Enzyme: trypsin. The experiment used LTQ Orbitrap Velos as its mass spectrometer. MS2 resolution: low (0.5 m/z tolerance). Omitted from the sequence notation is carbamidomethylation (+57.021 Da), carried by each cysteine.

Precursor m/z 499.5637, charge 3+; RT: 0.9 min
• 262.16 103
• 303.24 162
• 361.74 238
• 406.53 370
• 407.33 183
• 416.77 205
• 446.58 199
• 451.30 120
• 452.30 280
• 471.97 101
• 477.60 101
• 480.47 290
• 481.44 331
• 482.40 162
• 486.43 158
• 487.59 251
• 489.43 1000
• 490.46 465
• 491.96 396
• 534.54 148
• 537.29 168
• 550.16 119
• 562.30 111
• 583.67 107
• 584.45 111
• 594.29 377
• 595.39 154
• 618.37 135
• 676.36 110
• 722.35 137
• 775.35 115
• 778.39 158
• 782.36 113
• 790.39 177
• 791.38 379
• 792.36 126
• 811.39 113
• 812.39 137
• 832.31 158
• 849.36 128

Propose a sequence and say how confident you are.
ENM[Oxidation]TIGIGAGQM[Oxidation]SR [almost certain]

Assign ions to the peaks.
262.16 = y2 +SR, 537.29 = y4 +QM[Oxidation], 594.29 = y5 +G, 722.35 = y7 +GA, 361.74 = y7^2+, 775.35 = b7, 832.31 = b8 +G, 416.77 = b8^2+, 452.30 = b9^2+ +A, 471.97 = b10-18^2+, 618.37 = b12^2+ or y12-18^2+, 595.39 = y5 isotope

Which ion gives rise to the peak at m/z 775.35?
Assignment for m/z 775.35: b7, i.e. the first 7 residues (ENMTIGI), charge 1+.

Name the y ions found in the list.
y2, y4, y5 and y7.